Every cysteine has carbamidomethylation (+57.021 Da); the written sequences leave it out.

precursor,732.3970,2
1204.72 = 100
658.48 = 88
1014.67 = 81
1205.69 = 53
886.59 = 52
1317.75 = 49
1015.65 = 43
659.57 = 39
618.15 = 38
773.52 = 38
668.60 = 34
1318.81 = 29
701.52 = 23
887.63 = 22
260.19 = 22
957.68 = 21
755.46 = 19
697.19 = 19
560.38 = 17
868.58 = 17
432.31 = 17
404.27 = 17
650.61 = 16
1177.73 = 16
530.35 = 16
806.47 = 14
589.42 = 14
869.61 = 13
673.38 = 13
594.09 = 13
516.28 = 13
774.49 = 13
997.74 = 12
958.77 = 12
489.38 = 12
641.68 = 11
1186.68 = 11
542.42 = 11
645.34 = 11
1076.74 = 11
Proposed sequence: AGTGYGAIDRLELK, 99%
Molecular formula: C64H106N18O21 | Calculated mass: 1462.7780 Da | Explained intensity: 82% | Bonds covered: 11 of 13 | Protein match: Phosphotriesterase-related protein (mhp389, Q600R5) | Position in protein: 152-165 | Observed mass: 1462.779 Da | Residues whose order the peaks leave open: R10-E12
Fragment annotation: 260.19 -> y2 | 658.48 -> y5 | 773.52 -> y6 | 886.59 -> y7 | 957.68 -> y8 | 1014.67 -> y9 | 1177.73 -> y10 | 589.42 -> y10²⁺ | 618.15 -> y11²⁺ | 668.60 -> y12²⁺ | 697.19 -> y13²⁺ | 806.47 -> b9 | 1204.72 -> b12 | 1317.75 -> b13 | 755.46 -> y6-H2O | 868.58 -> y7-H2O | 432.31 -> b5-H2O | 489.38 -> b6-H2O | 560.38 -> b7-H2O | 673.38 -> b8-H2O | 1186.68 -> b12-H2O | 659.57 -> y5 13C | 774.49 -> y6 13C | 887.63 -> y7 13C | 958.77 -> y8 13C | 1015.65 -> y9 13C | 1205.69 -> b12 13C

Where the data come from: Species listed for the study: Mesomycoplasma hyopneumoniae 232 and Mycoplasma feriruminatoris. Sample details: strain: 232; material: cells; medium: Hayflick medium without glucose with 0.5% sodium pyruvate; time: 48 h growth. Cleaved with trypsin. Acquired on LTQ Orbitrap Velos with CID. Fragment tolerance: 0.5 m/z.